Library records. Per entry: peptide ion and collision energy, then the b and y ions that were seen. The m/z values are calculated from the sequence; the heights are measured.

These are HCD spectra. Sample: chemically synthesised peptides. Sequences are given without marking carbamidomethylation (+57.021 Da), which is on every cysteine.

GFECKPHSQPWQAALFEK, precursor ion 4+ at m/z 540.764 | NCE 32
peak 147.113 2209 "y1"
peak 205.097 3720 "b2"
peak 268.658 465 "y4^2+"
peak 276.155 3371 "y2"
peak 315.141 233 "b8^3+"
peak 334.140 814 "b3"
peak 423.224 6742 "y3"
peak 428.692 698 "b7^2+"
peak 452.205 1511 "b11^3+"
peak 472.208 581 "b8^2+"
peak 494.170 698 "b4"
peak 494.891 233 "b12^3+"
peak 518.570 233 "b13^3+"
peak 536.237 6625 "b9^2+"
peak 536.308 5000 "y4"
peak 584.764 3838 "b10^2+"
peak 607.345 6742 "y5"
peak 622.265 814 "b5"
peak 677.803 4650 "b11^2+"
peak 678.382 9999 "y6"
peak 719.318 233 "b6"
peak 741.833 1976 "b12^2+"
peak 777.351 930 "b13^2+"
peak 806.441 2093 "y7"
peak 812.870 349 "b14^2+"
peak 856.377 465 "b7"
peak 869.412 116 "b15^2+"
peak 1071.468 1976 "b9"

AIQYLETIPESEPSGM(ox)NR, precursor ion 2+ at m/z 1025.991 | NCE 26
peak 185.128 200 "b2"
peak 313.187 1100 "b3"
peak 476.250 1100 "b4"
peak 589.334 900 "b5"
peak 677.304 1000 "y6"
peak 718.377 600 "b6"
peak 806.346 200 "y7"
peak 819.425 800 "b7"
peak 893.378 400 "y8"
peak 932.509 200 "b8"
peak 1119.474 9999 "y10"
peak 1232.558 700 "y11"
peak 1333.605 1000 "y12"
peak 1462.648 800 "y13"
peak 1575.732 300 "y14"
peak 1738.795 200 "y15"

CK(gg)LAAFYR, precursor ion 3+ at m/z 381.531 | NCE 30
peak 169.595 300 "y2^2+"
peak 175.119 3798 "y1"
peak 202.092 200 "b2^2+"
peak 243.129 700 "y3^2+"
peak 338.182 5400 "y2"
peak 403.176 1400 "b2"
peak 485.251 8398 "y3"
peak 516.260 1200 "b3"
peak 556.288 9999 "y4"
peak 587.297 600 "b4"
peak 627.325 4399 "y5"
peak 740.409 2099 "y6"

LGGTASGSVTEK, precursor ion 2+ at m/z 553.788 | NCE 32
peak 147.113 900 "y1"
peak 171.113 3899 "b2"
peak 228.134 2099 "b3"
peak 276.155 800 "y2"
peak 329.182 1100 "b4"
peak 377.203 2600 "y3"
peak 389.701 200 "y8^2+"
peak 400.219 400 "b5"
peak 440.225 100 "y9^2+"
peak 468.735 100 "y10^2+"
peak 476.271 700 "y4"
peak 487.251 100 "b6"
peak 563.304 900 "y5"
peak 620.325 4499 "y6"
peak 707.357 9999 "y7"
peak 778.394 7997 "y8"
peak 879.442 1500 "y9"
peak 936.463 4499 "y10"
peak 993.485 9398 "y11"